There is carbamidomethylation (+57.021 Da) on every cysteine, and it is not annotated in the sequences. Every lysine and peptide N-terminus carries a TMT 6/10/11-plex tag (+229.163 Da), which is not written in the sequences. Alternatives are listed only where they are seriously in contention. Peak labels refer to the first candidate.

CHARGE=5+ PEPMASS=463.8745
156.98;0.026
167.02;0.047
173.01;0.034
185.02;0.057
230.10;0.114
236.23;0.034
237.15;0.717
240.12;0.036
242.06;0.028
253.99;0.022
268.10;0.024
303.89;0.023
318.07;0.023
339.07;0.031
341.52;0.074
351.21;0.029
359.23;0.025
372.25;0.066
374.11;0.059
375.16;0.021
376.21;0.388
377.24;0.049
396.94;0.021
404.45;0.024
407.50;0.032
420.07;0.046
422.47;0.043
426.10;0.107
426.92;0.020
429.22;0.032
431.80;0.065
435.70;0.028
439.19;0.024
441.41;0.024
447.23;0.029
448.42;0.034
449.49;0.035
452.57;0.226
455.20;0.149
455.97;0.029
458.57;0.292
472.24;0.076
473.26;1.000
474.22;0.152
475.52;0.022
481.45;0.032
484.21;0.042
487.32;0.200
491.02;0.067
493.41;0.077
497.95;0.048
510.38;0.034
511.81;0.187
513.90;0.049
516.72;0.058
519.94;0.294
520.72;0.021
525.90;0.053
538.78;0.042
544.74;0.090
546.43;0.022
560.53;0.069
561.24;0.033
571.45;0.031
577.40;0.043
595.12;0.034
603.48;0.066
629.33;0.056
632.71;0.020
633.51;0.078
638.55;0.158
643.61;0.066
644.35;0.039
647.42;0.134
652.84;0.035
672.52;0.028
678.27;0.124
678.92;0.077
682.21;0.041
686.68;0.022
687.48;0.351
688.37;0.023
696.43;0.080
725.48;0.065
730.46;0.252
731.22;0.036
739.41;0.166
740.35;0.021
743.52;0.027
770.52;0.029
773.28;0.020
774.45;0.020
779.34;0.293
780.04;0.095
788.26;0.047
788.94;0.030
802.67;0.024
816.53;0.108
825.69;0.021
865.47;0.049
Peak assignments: y2 2+ at 237.15; y1 at 376.21; y1 13C at 377.24; b4-H3PO4 2+ or y2-H2O at 455.20; y2 at 473.26; y2 13C at 474.22; b5-H3PO4 2+ at 511.81; b8-H3PO4 2+ or b14 3+ at 647.42; b8-H2O 2+ at 687.48; b8 2+ or b9-H3PO4 2+ at 696.43; b10-H3PO4 2+ at 739.41; b2 at 743.52; b10-H2O 2+ at 779.34
Possible peptides:
- KRPS[Phospho]LPSSPSPGLPK (tentative, 60%)
- KRPSLPSS[Phospho]PSPGLPK (speculative, 25%)
- KRPSLPS[Phospho]SPSPGLPK (speculative, 10%)
Localization is not certain.
Protein's organism: Homo sapiens; Measured neutral mass: 2314.336 Da

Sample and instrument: Source species: Homo sapiens. Recorded for this sample: material: liver biopsy; clinical group: chronic hepatitis C virus infection; treatment: before and after direct-acting antiviral therapy mixed in TMT plex. Measured on Orbitrap Fusion. Fragment tolerance: 0.5 m/z.